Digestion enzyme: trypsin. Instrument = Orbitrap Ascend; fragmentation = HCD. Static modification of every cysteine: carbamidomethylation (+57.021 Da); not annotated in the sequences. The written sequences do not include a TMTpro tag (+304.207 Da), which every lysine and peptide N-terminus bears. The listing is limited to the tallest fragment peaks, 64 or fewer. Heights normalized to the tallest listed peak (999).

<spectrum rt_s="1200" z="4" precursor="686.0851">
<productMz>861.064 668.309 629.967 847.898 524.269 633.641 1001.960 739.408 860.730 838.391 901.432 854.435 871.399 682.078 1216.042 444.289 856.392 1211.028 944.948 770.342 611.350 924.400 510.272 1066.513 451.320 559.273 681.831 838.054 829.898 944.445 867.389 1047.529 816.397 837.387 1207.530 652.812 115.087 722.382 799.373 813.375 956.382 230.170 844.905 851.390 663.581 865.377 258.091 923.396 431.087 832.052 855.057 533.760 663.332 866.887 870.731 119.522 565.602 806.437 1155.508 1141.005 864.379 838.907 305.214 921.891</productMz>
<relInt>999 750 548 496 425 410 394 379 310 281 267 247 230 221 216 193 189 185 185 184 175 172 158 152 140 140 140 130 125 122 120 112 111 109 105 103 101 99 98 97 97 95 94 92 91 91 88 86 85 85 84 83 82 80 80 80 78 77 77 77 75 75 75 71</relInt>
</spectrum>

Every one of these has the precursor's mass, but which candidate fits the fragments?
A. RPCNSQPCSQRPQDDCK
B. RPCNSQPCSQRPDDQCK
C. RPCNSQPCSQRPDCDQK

The answer is B. Matches (b and y ions) = 13 for A, 18 for B and 15 for C.

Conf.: 0.99
Fragment ions:
y1 451.320
y2 611.350
y3 739.408
y4 854.435
y6 1066.513
y6 2+ 533.760
y10 2+ 799.373
y11 2+ 847.898
y11 3+ 565.602
y16 2+ 1141.005
b6 1047.529
b6 2+ 524.269
b8 2+ 652.812
b11 3+ 559.273
b13 2+ 944.445
b13 3+ 629.967
b14 2+ 1001.960
b14 3+ 668.309
y3-NH3 722.382
b11-NH3 2+ 829.898
parent-NH3 4+ 681.831
int(PC) 258.091
tag ion 305.214
parent-NH3 4+ iso1 682.078
b13 2+ iso1 944.948